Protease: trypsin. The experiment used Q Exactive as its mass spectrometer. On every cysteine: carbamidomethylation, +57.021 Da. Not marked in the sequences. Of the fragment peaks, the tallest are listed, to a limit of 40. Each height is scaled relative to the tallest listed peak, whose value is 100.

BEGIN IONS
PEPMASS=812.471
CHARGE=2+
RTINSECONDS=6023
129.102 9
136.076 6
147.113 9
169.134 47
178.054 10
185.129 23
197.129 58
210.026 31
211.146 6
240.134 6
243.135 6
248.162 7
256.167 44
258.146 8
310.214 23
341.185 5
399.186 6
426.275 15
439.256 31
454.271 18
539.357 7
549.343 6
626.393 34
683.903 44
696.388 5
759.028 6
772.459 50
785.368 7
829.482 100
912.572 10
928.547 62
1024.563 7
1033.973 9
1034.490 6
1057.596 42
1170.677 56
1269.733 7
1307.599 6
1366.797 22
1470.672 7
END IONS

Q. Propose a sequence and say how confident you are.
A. SGLPVLEVGPGTGVITK, confident

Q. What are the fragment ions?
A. 147.11 y1 | 248.16 y2 | 772.46 y8 | 829.48 y9 | 928.55 y10 | 1057.60 y11 | 1170.68 y12 | 1269.73 y13 | 1366.80 y14 | 683.90 y14++ | 258.15 b3 | 454.27 b5 | 696.39 b7 | 129.10 y1-H2O | 240.13 b3-H2O | 549.34 b6-H2O | 426.28 a5 | 169.13 int PV-CO | 197.13 int PV | 211.15 int LP | 243.14 int LE | 310.21 int LPV | 439.26 int PVLE

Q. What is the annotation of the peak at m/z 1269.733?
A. Ion: y13. m/z: 1269.733. Corresponds to the last 13 residues (VLEVGPGTGVITK), charge 1+.

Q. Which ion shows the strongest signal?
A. For m/z 829.482, the assignment is y9: the last 9 residues (GPGTGVITK), charge 1+.

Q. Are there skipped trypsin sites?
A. None.